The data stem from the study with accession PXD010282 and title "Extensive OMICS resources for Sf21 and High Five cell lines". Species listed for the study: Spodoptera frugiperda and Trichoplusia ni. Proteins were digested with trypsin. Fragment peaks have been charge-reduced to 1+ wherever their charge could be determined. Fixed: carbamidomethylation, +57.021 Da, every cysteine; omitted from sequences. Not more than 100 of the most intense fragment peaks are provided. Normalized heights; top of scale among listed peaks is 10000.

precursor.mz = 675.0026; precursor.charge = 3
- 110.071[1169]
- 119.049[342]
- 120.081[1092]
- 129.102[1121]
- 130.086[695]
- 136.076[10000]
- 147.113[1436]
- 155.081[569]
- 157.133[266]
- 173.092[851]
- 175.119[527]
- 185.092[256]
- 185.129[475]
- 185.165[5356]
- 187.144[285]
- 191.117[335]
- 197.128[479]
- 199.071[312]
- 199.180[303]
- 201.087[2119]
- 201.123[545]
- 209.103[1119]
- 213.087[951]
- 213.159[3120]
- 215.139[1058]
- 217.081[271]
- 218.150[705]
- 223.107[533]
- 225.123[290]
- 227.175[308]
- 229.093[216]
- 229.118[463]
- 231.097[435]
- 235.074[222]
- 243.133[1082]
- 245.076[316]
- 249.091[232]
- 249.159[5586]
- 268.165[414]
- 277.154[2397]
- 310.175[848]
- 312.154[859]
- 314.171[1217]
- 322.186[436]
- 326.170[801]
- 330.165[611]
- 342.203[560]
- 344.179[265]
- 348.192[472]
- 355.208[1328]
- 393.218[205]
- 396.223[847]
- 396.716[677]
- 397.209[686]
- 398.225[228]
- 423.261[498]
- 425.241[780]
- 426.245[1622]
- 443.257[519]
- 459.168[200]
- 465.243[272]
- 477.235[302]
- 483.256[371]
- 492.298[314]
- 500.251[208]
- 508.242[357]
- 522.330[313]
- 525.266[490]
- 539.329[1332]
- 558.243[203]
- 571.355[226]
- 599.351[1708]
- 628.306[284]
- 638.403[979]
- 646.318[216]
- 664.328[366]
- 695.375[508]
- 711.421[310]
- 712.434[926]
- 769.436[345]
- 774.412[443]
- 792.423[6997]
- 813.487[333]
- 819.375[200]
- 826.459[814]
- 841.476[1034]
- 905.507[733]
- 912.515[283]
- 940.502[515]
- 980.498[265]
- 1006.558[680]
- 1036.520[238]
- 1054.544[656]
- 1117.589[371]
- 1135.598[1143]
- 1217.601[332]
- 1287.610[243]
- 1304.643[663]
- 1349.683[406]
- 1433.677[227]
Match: YLAELESYNNGMVLAHAK (prob. 0.99)
PTMs: none; Monoisotopic mass: 2021.9881 Da; Share of listed intensity explained: 41%; Backbone bonds with an ion: 16 of 17; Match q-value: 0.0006; Measured neutral mass: 2021.986 Da; Residues whose order the peaks leave open: Y1-L2
What each peak is: [(110.071, "imm. H"), (129.102, "y1-H2O"), (130.086, "y1-NH3"), (136.076, "imm. Y"), (147.113, "y1"), (201.123, "y2-NH3"), (218.150, "y2"), (249.159, "a2"), (277.154, "b2"), (312.154, "LES-H2O internal"), (314.171, "LAE internal"), (322.186, "LAH internal"), (330.165, "LES internal"), (348.192, "b3"), (355.208, "y3"), (426.245, "y4"), (477.235, "b4"), (539.329, "y5"), (638.403, "y6"), (769.436, "y7"), (826.459, "y8"), (940.502, "y9"), (1054.544, "y10"), (1217.601, "y11"), (1287.610, "y12-NH3"), (1304.643, "y12"), (1433.677, "y13")]